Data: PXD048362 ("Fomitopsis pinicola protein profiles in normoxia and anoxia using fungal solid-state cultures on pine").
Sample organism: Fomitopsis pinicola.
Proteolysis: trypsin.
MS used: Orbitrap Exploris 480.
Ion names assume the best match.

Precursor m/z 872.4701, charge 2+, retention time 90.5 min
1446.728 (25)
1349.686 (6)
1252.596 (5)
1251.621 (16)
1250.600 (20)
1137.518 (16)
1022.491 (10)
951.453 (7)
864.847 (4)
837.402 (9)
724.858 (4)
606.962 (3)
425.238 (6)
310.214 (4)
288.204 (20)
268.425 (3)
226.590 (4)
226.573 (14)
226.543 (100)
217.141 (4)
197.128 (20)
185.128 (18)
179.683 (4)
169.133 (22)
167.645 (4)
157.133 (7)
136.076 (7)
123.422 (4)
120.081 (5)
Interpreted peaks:
m/z 288.20: y2 +LR
m/z 837.40: y7
m/z 951.45: y8 +N
m/z 1022.49: y9 +A
m/z 1137.52: y10 +D
m/z 1250.60: y11 +I
m/z 1446.73: y13 +PV
m/z 185.13: b2 +AL
m/z 157.13: a2
m/z 310.21: int. IPV
m/z 425.24: int. PVID
m/z 120.08: F immonium
Peptide call: ALIPVIDANGFETDLR
Assignment confidence: 99%
Elemental formula: C78H126N20O25 | Monoisotopic mass: 1742.9203 Da | Precursor mass error: +3.1 ppm | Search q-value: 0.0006 | Precursor neutral mass: 1742.926 Da | Residues the ladder does not order: A1-L2, P4-V5, G10-D14, L15-R16